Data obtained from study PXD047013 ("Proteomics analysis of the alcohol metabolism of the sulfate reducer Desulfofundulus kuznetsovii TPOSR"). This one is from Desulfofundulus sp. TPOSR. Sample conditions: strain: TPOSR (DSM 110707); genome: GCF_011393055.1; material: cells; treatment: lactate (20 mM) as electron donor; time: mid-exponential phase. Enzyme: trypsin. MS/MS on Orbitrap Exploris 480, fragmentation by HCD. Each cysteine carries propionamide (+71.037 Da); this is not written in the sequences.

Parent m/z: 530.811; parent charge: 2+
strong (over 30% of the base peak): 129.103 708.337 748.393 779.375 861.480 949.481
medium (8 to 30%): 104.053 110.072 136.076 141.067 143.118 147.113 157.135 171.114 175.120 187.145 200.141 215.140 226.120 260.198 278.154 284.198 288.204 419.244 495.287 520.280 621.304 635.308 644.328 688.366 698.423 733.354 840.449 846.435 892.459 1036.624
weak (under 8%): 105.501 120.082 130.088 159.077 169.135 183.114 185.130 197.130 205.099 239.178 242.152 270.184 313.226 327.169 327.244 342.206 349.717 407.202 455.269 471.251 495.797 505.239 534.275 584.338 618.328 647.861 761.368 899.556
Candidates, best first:
1) AKLLDLEMK, 99%
Modifications: none | Elemental formula: C47H85N11O14S | Calculated mass: 1059.5998 Da | Matched intensity: 32% | Cleavages seen: 8 of 8 | Order taken from the database: none
Peak annotations:
104.053,M immonium
129.103,y1-H2O
130.088,y1-NH3
147.113,y1
183.114,b2-NH3
200.141,b2
278.154,y2
313.226,b3
342.206,internal LLD
407.202,y3
495.287,y8 2+
520.280,y4
635.308,y5
748.393,y6
861.480,y7